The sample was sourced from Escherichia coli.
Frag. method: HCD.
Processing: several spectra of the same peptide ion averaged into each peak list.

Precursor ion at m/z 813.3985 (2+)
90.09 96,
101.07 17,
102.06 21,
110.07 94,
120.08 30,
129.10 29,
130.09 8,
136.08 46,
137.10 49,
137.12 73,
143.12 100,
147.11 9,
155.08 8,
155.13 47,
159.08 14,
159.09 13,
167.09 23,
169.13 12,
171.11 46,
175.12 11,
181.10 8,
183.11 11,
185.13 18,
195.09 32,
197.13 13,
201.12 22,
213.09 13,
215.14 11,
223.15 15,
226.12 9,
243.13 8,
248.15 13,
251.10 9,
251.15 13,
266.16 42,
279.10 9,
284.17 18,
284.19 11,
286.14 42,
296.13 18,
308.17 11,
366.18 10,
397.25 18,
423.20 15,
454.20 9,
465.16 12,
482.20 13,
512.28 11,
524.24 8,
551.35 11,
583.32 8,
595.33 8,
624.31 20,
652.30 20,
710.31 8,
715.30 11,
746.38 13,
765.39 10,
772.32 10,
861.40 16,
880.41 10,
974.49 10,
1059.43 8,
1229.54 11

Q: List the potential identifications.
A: GIDATGHIDYADLEK[Label:13C(6)15N(2)]
P(correct): 0.99
Other possibilities: none close

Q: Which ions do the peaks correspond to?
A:
m/z 102.06: imm. E
m/z 110.07: imm. H
m/z 136.08: imm. Y
m/z 137.12: y1-H2O
m/z 143.12: a2
m/z 155.13: y1
m/z 159.08: int TG
m/z 167.09: int GH-CO
m/z 171.11: b2
m/z 195.09: int GH
m/z 215.14: int LE-CO
m/z 223.15: int HI-CO
m/z 243.13: int LE
m/z 251.10: int DY-CO
m/z 251.15: int HI
m/z 266.16: y2-H2O
m/z 279.10: int DY
m/z 284.17: y2
m/z 286.14: b3
m/z 296.13: int TGH
m/z 308.17: int GHI
m/z 366.18: int HID
m/z 397.25: y3
m/z 423.20: int GHID
m/z 465.16: int DYAD
m/z 512.28: y4
m/z 583.32: y5
m/z 624.31: a7
m/z 652.30: b7
m/z 746.38: y6
m/z 765.39: b8
m/z 861.40: y7
m/z 880.41: b9
m/z 974.49: y8
m/z 1229.54: b12

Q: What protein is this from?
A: Serine hydroxymethyltransferase (glyA, P0A825), residues 146 to 160.

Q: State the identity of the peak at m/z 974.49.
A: m/z: 974.49 | Ion: y8 | Description: the last 8 residues (IDYADLEK), charge 1+

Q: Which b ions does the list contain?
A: b2, b3, b7, b8, b9 and b12.

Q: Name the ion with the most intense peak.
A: m/z 143.12 is a2: the first 2 residues (GI), charge 1+, minus CO.